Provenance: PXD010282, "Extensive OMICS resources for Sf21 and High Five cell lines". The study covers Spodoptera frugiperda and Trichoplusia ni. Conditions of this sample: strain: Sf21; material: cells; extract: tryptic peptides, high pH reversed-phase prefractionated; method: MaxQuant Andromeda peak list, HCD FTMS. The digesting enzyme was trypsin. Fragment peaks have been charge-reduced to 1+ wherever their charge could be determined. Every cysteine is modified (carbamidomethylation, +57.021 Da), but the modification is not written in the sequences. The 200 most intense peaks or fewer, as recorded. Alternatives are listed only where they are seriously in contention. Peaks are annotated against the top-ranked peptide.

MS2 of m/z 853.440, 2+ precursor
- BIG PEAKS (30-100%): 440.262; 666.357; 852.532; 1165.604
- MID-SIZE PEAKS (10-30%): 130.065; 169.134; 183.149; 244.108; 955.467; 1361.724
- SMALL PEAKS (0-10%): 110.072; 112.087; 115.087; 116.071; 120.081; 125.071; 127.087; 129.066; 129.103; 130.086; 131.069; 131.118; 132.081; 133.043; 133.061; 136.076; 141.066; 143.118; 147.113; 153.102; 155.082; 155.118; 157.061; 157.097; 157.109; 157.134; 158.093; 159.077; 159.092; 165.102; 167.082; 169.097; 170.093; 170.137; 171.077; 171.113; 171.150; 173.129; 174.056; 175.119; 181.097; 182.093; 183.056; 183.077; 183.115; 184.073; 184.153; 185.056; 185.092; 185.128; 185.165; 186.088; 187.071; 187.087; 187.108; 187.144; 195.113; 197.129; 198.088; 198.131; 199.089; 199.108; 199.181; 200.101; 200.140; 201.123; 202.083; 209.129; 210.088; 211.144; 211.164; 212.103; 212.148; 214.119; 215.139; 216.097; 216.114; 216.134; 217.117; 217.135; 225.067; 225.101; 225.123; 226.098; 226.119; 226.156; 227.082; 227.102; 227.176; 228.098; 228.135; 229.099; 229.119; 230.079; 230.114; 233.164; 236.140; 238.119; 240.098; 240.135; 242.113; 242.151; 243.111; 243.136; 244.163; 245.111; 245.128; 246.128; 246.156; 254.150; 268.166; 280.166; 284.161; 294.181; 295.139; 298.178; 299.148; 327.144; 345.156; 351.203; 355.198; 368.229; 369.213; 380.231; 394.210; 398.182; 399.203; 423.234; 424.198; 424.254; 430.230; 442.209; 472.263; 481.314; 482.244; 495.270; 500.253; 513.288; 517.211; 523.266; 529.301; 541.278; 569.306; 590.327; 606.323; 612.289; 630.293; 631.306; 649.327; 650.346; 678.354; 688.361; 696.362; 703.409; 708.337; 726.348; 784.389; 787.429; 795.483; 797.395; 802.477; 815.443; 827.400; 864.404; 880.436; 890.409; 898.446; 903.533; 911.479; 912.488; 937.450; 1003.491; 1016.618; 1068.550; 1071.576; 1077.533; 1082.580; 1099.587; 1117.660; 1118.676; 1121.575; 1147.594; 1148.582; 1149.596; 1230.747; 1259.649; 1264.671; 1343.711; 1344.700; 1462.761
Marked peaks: imm(R-17) 112.087; int(GT-18) 141.066; int(LG-28) 143.118; y1-18 157.109; y1-17 158.093; int(GT) 159.077; imm(W) 159.092; int(PA) 169.097; int(PV-28) 169.134; int(PV-28) 13C 170.137; int(LG) 171.113; y1 175.119; int(TP-18) 181.097; int(PL-28) 183.149; int(PL-28) 13C 184.153; int(PP) 195.113; int(PV) 197.129; int(PV) 13C 198.131; int(TP) 199.108; int(PL) 211.144; int(PL) 13C 212.148; a2 216.114; a2 13C 217.117; b2-18 226.098; int(PE) 227.102; int(MP) 229.099; b2 244.108; b2 13C 245.111; y2 246.156; int(PLG) 268.166; int(TPV-18) 280.166; int(PVP) 294.181; int(TPV) 298.178; b3-18 327.144; b3 345.156; int(PLGT) 369.213; y4-17 423.234; b4-18 424.198; y4 440.262; b4 442.209; int(PLGTM) 500.253; b5-18 523.266; b5 541.278; y5 569.306; y6-17 649.327; y6 666.357; y7 797.395; y8-18 880.436; y8 898.446; y9-18 937.450; y9 955.467; y10 1068.550; y11-18 1147.594; y11-17 1148.582; y11 1165.604; y12 1264.671; y13-18 1343.711; y13-17 1344.700; y13 1361.724; y14 1462.761
Best match: GWTPVPLGTMPEPPAR, 0.99
Chemical formula: C78H120N20O21S | Calculated mass: 1704.8658 Da | Matched intensity: 64% | Bond coverage: 13 of 15 | Precursor neutral mass: 1704.865 Da | Order taken from the database: G1-W2